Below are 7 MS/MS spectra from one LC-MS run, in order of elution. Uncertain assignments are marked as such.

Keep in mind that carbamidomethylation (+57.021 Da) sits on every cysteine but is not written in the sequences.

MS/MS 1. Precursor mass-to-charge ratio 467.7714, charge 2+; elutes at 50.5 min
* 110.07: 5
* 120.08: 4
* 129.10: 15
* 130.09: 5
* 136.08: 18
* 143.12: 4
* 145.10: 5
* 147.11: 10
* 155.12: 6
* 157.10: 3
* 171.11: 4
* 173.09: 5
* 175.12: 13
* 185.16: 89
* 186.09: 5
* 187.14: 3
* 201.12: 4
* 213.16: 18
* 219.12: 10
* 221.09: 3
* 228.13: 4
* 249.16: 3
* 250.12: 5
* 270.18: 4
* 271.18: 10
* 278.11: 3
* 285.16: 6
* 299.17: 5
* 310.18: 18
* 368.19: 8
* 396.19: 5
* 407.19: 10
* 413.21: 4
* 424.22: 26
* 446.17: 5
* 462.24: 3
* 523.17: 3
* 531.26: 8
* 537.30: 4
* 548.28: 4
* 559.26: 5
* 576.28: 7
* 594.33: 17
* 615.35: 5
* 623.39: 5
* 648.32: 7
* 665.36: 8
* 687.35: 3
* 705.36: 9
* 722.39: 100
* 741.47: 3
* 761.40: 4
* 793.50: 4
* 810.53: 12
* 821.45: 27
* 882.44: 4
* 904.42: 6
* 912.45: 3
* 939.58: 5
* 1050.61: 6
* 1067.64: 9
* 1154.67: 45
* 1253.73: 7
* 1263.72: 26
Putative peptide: IVGAGLNYK - 99%
Fragment matches: 129.10 (y1-H2O+), 130.09 (y1-NH3+), 136.08 (immonium Y), 143.12 (GL-CO internal), 147.11 (y1+), 157.10 (VG internal), 171.11 (GL internal), 185.16 (a2+), 186.09 (GAG internal), 213.16 (b2+), 228.13 (LN internal), 250.12 (NY-CO internal), 270.18 (b3+), 278.11 (NY internal), 285.16 (GLN internal), 299.17 (GAGL internal), 310.18 (y2+), 407.19 (y3-NH3+), 424.22 (y3+), 537.30 (y4+), 594.33 (y5+), 665.36 (y6+), 705.36 (y7-NH3+), 722.39 (y7+), 821.45 (y8+)

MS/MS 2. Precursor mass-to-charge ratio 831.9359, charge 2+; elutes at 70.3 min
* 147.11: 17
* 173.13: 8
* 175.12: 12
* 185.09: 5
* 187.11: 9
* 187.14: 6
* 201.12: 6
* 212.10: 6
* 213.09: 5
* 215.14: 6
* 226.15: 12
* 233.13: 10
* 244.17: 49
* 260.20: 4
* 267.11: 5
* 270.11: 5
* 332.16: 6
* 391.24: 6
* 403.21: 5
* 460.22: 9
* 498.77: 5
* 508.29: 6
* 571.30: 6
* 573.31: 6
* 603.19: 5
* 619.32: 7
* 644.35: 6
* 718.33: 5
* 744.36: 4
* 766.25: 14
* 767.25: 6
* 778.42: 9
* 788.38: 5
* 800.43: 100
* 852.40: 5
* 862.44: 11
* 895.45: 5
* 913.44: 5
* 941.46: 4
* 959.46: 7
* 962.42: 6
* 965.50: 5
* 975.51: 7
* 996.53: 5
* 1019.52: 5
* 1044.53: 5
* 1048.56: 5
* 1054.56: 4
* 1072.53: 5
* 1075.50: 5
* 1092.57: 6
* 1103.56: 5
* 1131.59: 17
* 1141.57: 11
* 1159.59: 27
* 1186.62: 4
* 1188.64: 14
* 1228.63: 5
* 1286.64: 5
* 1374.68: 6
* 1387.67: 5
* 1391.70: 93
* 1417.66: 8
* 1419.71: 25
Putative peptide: YPNLRPFSPSPYPK - 90%
Fragment matches: 147.11 (y1+), 226.15 (y2-H2O+), 233.13 (a2+), 244.17 (y2+), 332.16 (PFS internal), 571.30 (b10-H2O++), 573.31 (y5-H2O+), 644.35 (b5+), 975.51 (b8+), 1019.52 (y9+), 1054.56 (b9-H2O+), 1131.59 (a10+), 1141.57 (b10-H2O+), 1159.59 (b10+), 1391.70 (a12+), 1419.71 (b12+)

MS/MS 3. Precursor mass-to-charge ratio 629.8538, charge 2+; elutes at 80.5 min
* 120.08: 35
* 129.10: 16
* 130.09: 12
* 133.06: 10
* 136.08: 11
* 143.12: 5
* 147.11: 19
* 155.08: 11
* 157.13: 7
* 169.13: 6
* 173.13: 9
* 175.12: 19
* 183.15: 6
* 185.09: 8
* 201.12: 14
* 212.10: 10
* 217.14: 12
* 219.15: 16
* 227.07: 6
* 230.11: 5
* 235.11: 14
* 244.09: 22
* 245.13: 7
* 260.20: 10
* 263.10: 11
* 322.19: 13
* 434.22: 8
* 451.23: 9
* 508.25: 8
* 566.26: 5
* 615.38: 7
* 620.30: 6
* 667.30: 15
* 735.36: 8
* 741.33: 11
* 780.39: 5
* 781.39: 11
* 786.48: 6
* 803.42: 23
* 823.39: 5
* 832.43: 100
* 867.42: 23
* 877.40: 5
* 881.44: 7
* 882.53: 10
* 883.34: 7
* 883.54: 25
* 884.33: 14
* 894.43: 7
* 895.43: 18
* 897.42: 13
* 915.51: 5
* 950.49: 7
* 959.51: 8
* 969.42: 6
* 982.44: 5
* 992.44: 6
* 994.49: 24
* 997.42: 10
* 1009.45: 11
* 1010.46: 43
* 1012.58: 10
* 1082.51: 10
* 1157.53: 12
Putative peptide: SLVTQILQNDK - 90%
Fragment matches: 129.10 (y1-H2O+), 130.09 (y1-NH3+), 147.11 (y1+), 173.13 (a2+), 201.12 (b2+), 883.54 (b8+), 959.51 (y8+)

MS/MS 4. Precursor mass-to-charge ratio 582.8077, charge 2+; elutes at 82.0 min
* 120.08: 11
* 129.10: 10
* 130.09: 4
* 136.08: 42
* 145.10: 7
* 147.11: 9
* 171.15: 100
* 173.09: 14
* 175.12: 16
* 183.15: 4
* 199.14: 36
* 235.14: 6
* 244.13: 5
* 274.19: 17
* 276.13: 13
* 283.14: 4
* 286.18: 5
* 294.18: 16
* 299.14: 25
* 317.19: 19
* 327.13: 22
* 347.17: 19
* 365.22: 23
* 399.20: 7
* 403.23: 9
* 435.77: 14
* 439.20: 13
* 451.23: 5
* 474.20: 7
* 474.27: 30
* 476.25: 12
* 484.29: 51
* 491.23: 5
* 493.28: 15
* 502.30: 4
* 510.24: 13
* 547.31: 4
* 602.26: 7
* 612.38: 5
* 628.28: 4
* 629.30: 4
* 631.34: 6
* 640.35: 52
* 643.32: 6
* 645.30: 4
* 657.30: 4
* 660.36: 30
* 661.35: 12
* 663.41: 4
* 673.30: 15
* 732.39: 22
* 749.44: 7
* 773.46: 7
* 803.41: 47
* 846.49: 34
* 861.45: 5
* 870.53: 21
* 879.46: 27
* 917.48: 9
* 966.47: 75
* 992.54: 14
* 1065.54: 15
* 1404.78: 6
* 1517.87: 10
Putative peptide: VVYYFQAFK - 99%
Fragment matches: 120.08 (immonium F), 129.10 (y1-H2O+), 130.09 (y1-NH3+), 136.08 (immonium Y), 147.11 (y1+), 171.15 (a2+), 199.14 (b2+), 276.13 (FQ internal), 294.18 (y2+), 299.14 (YY-CO internal), 327.13 (YY internal), 347.17 (FQA internal), 365.22 (y3+), 439.20 (YFQ internal), 474.20 (YYF internal), 476.25 (y4-NH3+), 493.28 (y4+), 510.24 (YFQA internal), 602.26 (YYFQ internal), 640.35 (y5+), 803.41 (y6+), 966.47 (y7+), 1065.54 (y8+)

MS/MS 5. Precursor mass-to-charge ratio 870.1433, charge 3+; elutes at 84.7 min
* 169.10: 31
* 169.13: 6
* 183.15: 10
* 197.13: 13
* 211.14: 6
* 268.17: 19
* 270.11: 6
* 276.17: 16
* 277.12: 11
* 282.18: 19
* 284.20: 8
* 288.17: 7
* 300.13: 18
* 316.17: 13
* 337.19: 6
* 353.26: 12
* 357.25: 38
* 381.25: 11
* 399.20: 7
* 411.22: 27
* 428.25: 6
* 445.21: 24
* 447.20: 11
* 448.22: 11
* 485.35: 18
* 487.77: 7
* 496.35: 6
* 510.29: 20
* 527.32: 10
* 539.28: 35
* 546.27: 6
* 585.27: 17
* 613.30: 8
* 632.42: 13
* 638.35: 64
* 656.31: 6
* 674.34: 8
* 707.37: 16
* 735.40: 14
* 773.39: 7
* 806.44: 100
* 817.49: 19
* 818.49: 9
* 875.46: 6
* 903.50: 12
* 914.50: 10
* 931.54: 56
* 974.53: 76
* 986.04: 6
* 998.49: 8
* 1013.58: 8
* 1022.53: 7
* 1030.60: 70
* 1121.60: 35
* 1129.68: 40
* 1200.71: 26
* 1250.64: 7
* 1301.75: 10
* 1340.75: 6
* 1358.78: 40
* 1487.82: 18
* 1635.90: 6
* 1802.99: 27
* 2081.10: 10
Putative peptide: VPALEQPAPAFEGTAVVNGQFKPIK - 75%; alternatively PVALEQPAPAFEGTAVVNGQFKPIK - 20%
Fragment matches for the first candidate: 169.10 (PA internal), 169.13 (a2+), 183.15 (PI-CO internal), 197.13 (b2+), 211.14 (PI internal), 268.17 (b3+), 276.17 (FK internal), 277.12 (FE internal), 282.18 (PAL internal), 300.13 (NGQ internal), 316.17 (PAF internal), 337.19 (PAPA internal), 353.26 (a4+), 357.25 (y3+), 381.25 (b4+), 399.20 (VNGQ internal), 411.22 (PALE internal), 445.21 (PAFE internal), 447.20 (NGQF internal), 485.35 (y4+), 510.29 (b5+), 539.28 (PALEQ internal), 613.30 (PAPAFE internal), 632.42 (y5+), 638.35 (b6+), 735.40 (b7+), 806.44 (b8+), 817.49 (y7+), 903.50 (b9+), 914.50 (y8-NH3+), 931.54 (y8+), 974.53 (b10+), 986.04 (y19++), 1013.58 (y9-NH3+), 1030.60 (y9+), 1121.60 (b11+), 1129.68 (y10+), 1200.71 (y11+), 1250.64 (b12+), 1358.78 (y13+), 1487.82 (y14+), 1802.99 (y17+)

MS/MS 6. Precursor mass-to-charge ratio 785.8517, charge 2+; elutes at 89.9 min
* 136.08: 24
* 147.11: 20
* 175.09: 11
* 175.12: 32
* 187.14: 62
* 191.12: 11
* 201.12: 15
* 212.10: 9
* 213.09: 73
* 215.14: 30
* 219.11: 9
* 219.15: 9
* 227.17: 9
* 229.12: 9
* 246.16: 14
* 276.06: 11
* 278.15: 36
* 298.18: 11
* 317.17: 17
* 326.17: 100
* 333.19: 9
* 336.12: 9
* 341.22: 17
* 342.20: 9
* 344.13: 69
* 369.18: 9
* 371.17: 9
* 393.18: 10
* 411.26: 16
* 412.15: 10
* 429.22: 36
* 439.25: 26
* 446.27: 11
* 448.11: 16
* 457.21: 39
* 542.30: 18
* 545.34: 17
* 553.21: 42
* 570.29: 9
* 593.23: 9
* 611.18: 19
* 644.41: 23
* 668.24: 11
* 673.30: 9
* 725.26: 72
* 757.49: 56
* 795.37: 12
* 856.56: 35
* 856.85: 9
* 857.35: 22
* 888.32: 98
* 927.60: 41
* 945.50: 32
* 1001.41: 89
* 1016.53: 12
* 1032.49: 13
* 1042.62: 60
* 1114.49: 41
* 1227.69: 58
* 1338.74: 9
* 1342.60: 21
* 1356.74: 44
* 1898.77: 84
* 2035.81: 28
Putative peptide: MPDLILYGDCDMK - 99%
Fragment matches: 136.08 (immonium Y), 147.11 (y1+), 278.15 (y2+), 326.17 (PDL internal), 336.12 (YGD internal), 342.20 (DLI internal), 344.13 (b3+), 393.18 (y3+), 429.22 (a4+), 439.25 (PDLI internal), 448.11 (GDCD internal), 457.21 (b4+), 542.30 (a5+), 553.21 (y4+), 570.29 (b5+), 668.24 (y5+), 725.26 (y6+), 888.32 (y7+), 1001.41 (y8+), 1114.49 (y9+), 1342.60 (y11+)

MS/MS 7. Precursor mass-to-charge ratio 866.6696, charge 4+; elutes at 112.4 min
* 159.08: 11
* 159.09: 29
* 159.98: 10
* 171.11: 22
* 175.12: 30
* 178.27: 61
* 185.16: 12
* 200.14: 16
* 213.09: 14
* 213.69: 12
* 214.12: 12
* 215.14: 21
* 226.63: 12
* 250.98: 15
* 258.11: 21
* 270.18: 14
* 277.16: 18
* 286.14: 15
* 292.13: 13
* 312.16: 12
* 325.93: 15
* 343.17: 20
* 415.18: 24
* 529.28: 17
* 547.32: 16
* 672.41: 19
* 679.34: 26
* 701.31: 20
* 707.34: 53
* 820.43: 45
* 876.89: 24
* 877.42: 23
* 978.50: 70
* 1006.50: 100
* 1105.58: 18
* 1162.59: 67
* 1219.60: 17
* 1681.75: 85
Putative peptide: GIDEIYVEHM[+15.9949]LDGEAAAEGATLGVWIEQQFR - 90%
Fragment matches: 159.09 (immonium W), 171.11 (b2+), 175.12 (y1+), 214.12 (AAA internal), 258.11 (GEA internal), 270.18 (LGV internal), 286.14 (b3+), 343.17 (GVW internal), 415.18 (b4+), 707.34 (y5+), 820.43 (y6+), 1006.50 (y7+), 1105.58 (y8+), 1162.59 (y9+)

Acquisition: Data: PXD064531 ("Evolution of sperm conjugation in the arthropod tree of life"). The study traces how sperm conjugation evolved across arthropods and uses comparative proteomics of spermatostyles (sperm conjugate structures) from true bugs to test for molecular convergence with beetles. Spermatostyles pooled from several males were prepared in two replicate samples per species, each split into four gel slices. Experimental condition: organism: Cuerna striata; material: spermatostyles (pooled from several males); extract: SDS-PAGE gel slice, in-gel tryptic digest; fraction: gel slice 4. Proteins were cut into peptides with trypsin. MS/MS acquired on Orbitrap Fusion Lumos.